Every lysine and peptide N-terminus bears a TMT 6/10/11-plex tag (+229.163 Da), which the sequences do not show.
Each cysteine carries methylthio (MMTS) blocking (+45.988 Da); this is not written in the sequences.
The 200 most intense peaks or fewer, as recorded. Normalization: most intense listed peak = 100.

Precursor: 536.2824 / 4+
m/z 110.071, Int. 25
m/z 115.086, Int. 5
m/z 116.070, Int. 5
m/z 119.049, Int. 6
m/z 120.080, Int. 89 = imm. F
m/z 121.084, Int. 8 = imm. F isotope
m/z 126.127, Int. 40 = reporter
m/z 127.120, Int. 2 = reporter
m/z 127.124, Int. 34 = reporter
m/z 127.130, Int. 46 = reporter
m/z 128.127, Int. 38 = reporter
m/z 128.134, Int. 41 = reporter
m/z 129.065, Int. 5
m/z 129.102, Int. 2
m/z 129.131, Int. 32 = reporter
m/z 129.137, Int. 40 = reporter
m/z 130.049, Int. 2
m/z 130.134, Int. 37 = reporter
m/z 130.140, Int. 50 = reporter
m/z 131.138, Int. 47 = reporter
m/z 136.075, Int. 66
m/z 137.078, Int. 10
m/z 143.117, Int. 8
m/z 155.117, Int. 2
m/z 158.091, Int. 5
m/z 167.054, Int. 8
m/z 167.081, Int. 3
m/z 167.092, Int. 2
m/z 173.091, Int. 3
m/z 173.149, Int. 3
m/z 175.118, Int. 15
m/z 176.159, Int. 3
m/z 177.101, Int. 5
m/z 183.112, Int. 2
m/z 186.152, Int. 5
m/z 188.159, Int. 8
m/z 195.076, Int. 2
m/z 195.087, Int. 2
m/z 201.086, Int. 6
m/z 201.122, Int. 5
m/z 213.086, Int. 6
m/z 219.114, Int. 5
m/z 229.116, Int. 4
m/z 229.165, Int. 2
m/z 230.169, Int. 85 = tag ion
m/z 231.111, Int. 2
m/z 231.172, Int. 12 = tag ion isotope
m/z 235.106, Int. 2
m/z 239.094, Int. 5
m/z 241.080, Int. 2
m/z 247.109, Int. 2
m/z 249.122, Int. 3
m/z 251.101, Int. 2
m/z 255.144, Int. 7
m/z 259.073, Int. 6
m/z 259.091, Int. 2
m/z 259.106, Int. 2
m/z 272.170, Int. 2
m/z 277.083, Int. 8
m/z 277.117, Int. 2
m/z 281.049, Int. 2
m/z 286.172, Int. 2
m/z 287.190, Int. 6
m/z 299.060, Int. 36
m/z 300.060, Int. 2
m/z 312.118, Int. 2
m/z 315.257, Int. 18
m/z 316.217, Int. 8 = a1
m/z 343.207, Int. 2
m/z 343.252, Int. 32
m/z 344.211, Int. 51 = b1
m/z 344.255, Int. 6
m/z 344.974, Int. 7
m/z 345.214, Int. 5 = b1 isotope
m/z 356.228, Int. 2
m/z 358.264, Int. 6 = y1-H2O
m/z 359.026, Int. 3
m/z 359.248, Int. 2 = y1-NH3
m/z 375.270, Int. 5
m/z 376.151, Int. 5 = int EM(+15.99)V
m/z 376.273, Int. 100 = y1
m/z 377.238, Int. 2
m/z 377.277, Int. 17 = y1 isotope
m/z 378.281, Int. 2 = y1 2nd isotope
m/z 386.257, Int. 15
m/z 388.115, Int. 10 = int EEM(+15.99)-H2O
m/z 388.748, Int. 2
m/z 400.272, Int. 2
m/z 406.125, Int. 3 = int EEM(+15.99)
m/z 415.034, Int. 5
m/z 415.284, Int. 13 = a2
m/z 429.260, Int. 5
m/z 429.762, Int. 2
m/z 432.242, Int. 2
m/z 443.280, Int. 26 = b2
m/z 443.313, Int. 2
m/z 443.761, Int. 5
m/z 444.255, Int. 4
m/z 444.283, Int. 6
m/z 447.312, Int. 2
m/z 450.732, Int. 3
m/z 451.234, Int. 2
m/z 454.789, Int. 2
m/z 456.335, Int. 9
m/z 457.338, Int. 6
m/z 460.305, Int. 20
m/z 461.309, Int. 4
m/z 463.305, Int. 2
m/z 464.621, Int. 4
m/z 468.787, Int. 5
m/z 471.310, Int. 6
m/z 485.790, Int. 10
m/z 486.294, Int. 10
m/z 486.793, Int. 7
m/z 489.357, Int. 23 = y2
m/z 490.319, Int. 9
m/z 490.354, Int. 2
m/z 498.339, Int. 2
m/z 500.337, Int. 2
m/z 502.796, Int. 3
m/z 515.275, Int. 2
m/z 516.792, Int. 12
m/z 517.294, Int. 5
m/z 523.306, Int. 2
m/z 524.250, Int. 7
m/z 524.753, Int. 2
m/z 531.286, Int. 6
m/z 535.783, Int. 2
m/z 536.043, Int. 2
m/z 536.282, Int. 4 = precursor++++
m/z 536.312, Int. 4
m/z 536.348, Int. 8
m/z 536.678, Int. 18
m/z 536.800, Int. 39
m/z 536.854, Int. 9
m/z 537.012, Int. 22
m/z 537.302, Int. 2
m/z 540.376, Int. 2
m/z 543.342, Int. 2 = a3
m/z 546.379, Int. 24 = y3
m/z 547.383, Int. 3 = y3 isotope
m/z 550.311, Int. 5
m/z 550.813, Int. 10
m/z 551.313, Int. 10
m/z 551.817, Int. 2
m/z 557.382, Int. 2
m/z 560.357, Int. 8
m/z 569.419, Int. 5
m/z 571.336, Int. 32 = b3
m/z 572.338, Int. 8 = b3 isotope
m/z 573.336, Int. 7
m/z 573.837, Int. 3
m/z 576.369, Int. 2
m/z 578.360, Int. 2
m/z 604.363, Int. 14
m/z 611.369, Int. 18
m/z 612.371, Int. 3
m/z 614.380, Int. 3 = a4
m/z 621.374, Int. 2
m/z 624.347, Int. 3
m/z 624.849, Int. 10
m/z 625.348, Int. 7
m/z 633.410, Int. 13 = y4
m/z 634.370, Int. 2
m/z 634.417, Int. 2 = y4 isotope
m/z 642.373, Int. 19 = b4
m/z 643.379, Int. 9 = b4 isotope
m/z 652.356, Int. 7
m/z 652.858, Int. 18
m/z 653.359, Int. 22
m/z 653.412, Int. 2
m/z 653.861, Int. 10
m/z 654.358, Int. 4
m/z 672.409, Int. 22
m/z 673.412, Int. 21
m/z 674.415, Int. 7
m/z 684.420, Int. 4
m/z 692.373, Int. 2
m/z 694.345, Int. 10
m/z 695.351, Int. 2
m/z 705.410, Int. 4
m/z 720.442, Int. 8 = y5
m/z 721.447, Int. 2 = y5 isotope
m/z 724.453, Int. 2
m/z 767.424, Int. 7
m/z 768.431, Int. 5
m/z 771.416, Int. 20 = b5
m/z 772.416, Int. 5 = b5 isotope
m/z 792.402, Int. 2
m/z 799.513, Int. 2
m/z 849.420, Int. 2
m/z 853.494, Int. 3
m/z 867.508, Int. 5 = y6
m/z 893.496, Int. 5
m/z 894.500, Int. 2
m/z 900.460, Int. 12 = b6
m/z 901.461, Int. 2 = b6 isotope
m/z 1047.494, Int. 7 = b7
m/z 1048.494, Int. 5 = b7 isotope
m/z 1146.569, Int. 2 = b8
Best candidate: NVQAEEM(+15.99)VEFSSGLK (99%)
Modifications: oxidation on M7
Molecular formula: C87[13C]8H154N20[15N]2O31S
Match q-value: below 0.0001
Neutral mass: 2141.100 Da

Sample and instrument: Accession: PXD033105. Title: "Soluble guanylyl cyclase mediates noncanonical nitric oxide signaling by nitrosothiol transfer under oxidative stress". The study covers Mus musculus and Rattus norvegicus. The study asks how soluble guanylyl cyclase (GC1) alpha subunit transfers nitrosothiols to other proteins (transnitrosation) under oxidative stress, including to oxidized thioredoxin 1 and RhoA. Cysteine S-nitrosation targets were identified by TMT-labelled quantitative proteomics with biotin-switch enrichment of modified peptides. Digestion: trypsin. Mass spectrometer: Q Exactive HF.